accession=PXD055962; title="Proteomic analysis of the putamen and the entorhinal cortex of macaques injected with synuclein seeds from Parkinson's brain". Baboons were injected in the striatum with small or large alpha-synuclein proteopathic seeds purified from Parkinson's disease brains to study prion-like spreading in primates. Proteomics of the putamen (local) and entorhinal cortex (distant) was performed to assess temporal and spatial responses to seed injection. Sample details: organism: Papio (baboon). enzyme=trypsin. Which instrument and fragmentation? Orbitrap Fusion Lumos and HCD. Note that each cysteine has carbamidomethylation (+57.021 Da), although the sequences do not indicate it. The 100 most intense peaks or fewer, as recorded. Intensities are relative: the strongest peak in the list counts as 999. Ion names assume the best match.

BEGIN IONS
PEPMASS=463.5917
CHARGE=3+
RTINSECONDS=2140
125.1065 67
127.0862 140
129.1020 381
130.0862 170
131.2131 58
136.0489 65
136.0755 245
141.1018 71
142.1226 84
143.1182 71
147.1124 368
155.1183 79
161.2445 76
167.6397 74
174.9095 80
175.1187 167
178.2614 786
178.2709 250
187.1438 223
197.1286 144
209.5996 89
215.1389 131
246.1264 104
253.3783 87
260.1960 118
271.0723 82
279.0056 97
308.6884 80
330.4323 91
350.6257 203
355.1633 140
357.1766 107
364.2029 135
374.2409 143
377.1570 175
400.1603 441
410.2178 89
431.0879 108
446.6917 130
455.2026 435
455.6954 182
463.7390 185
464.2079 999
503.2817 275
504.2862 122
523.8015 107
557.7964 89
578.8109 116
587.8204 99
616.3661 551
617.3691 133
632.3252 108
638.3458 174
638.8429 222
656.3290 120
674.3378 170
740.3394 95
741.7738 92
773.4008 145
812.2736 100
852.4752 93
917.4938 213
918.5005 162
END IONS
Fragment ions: 129.1020 -> y1-H2O, 130.0862 -> y1-NH3, 147.1124 -> y1, 187.1438 -> a2, 197.1286 -> b2-H2O, 215.1389 -> b2, 260.1960 -> y2, 308.6884 -> y5++, 357.1766 -> internal IEN, 374.2409 -> y3, 503.2817 -> y4, 504.2862 -> y4 iso1, 578.8109 -> y10-H2O++, 587.8204 -> y10++, 616.3661 -> y5, 617.3691 -> y5 iso1, 638.3458 -> y11++, 638.8429 -> y11++ iso1, 656.3290 -> b6-H2O, 674.3378 -> b6, 773.4008 -> b7, 917.4938 -> y8, 918.5005 -> y8 iso1
Interpretation: LTEKDSVIENLK
Confidence: very high, 99%
Modified residues: none; Intensity explained: 39%; Stretches of unproven order: E3-K4, D5-S6